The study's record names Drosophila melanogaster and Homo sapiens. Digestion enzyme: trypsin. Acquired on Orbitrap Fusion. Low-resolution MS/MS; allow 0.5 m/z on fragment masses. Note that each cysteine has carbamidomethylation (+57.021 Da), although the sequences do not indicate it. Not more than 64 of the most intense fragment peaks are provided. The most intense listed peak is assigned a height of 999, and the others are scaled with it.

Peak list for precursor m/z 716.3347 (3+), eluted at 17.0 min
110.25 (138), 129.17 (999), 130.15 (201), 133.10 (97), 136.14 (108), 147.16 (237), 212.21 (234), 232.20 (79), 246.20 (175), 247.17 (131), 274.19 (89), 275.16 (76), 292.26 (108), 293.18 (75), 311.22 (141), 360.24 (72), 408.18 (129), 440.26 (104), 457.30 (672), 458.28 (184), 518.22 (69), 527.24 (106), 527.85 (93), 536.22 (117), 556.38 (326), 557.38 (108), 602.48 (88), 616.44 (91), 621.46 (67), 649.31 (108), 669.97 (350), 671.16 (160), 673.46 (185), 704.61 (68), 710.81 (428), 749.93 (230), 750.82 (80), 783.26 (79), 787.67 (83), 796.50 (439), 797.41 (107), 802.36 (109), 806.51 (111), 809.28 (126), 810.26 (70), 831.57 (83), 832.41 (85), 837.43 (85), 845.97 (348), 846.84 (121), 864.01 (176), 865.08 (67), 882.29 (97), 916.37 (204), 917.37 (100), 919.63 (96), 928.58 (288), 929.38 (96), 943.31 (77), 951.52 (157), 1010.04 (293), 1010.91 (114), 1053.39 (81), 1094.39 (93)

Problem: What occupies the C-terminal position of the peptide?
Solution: K, lysine.

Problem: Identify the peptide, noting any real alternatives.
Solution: KYEDICPSTHNMDVPNVK [99%]

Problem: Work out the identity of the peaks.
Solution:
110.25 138 none
129.17 999 y1-H2O
130.15 201 none
133.10 97 none
136.14 108 immonium Y
147.16 237 y1
212.21 234 none
232.20 79 none
246.20 175 y2
247.17 131 none
274.19 89 b2-H2O
275.16 76 none
292.26 108 b2
293.18 75 none
311.22 141 none
360.24 72 y3
408.18 129 none
440.26 104 y4-NH3
457.30 672 y4
458.28 184 y4 isotope
518.22 69 none
527.24 106 y9++
527.85 93 none
536.22 117 b4
556.38 326 y5
557.38 108 y5 isotope
602.48 88 none
616.44 91 b10++
621.46 67 y11++
649.31 108 b5
669.97 350 y12++
671.16 160 none
673.46 185 b11++
704.61 68 none
710.81 428 none
749.93 230 y13++
750.82 80 none
783.26 79 none
787.67 83 none
796.50 439 b13++
797.41 107 none
802.36 109 y7
806.51 111 y14++
809.28 126 b6
810.26 70 b6 isotope
831.57 83 none
832.41 85 none
837.43 85 none
845.97 348 b14++
846.84 121 none
864.01 176 y15++
865.08 67 none
882.29 97 none
916.37 204 y8
917.37 100 y8 isotope
919.63 96 none
928.58 288 y16++
929.38 96 none
943.31 77 none
951.52 157 b16++
1010.04 293 y17++
1010.91 114 none
1053.39 81 y9
1094.39 93 b9